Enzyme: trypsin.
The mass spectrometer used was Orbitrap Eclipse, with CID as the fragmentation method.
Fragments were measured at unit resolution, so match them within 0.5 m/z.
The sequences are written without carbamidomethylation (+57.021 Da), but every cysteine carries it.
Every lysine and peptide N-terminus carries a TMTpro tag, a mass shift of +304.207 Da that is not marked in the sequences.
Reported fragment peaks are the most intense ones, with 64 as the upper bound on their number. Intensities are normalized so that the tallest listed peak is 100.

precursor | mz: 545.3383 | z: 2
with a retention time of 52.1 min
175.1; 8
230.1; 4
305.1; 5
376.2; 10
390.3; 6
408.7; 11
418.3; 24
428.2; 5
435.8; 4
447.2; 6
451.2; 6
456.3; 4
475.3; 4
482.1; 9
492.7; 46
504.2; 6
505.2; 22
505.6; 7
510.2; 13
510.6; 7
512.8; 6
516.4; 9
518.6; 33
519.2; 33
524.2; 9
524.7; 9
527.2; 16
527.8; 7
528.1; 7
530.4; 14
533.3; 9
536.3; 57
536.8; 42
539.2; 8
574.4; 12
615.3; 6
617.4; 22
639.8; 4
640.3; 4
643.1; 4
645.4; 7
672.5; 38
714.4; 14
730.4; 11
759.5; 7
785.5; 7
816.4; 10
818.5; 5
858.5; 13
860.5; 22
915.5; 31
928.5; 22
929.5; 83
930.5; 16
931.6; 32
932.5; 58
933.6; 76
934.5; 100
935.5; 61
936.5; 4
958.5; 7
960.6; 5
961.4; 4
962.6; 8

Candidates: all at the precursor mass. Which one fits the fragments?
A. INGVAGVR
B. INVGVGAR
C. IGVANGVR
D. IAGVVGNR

Answer: C
The counts of b and y ions that match are 6 for A, 5 for B, 11 for C and 5 for D.

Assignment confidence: high
Explained peaks:
175.1	y_1+
390.3	a_1+
418.3	b_1+
428.2	y_4-NH3+
447.2	a_2+
475.3	b_2+
516.4	y_5+
536.3	prec-H2O++
574.4	b_3+
615.3	y_6+
645.4	b_4+
672.5	y_7+
759.5	b_5+
816.4	b_6+
915.5	b_7+